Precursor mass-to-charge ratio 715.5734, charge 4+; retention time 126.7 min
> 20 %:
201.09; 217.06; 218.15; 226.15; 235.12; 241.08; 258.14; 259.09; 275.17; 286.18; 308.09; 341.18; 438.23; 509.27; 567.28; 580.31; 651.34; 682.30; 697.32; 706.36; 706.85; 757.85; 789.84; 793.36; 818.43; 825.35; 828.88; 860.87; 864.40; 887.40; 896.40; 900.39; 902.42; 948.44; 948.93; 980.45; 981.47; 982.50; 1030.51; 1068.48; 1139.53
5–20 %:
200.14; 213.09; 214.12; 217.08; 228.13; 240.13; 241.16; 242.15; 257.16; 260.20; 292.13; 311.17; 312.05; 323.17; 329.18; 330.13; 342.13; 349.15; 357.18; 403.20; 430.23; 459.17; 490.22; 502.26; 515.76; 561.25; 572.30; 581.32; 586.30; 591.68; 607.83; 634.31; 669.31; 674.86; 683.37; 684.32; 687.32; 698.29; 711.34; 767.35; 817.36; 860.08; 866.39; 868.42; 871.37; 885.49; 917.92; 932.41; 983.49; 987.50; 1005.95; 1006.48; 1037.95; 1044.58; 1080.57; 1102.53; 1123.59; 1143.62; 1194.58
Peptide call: AEEETPKDPAAAAGM(+15.99)TREEYEEYQK (confident, 99%)
PTMs: oxidation on M15 | Chemical formula: C120H183N31O48S | Monoisotopic mass: 2858.2552 Da | Mass error: +3.2 ppm | Backbone bonds with an ion: 13 of 24 | Protein match: Complexin-4a (cplx4a, Q08BK6) | Residues: 25-49 | Stretches of unproven order: A1-E2, P6-K7, P9-A10, G14-E21, Q24-K25
Fragment matches: 201.09 [b2]; 214.12 [AAA internal]; 240.13 [PAA internal]; 257.16 [y2-18]; 258.14 [y2-17]; 275.17 [y2]; 311.17 [PAAA internal]; 330.13 [b3]; 341.18 [PKD internal]; 438.23 [y3]; 459.17 [b4]; 490.22 [b9-18^2+]; 509.27 [PKDPA internal]; 561.25 [b11-18^2+]; 567.28 [y4]; 580.31 [PKDPAA internal]; 757.85 [y12-64^2+]; 767.35 [y20^3+]; 789.84 [y12^2+]; 793.36 [y13-64^2+]; 825.35 [y13^2+]; 828.88 [y14-64^2+]; 860.87 [y14^2+]; 864.40 [y15-64^2+]; 887.40 [y15-18^2+]; 896.40 [y15^2+]; 900.39 [b8]; 948.44 [y17-64^2+]; 980.45 [y17^2+]; 1005.95 [y18-64^2+]; 1037.95 [y18^2+]; 1068.48 [b10]; 1139.53 [b11]

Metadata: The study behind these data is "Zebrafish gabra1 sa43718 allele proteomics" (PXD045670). This sample is of Danio rerio origin. TCA precipitation, PreOmics iST tryptic digestion, C18 nanoLC (180 min gradient), Q Exactive Plus DDA top10 positive mode, label-free spectral counts. Experimental condition: material: whole brain homogenate. The protein sample was treated with trypsin for digestion.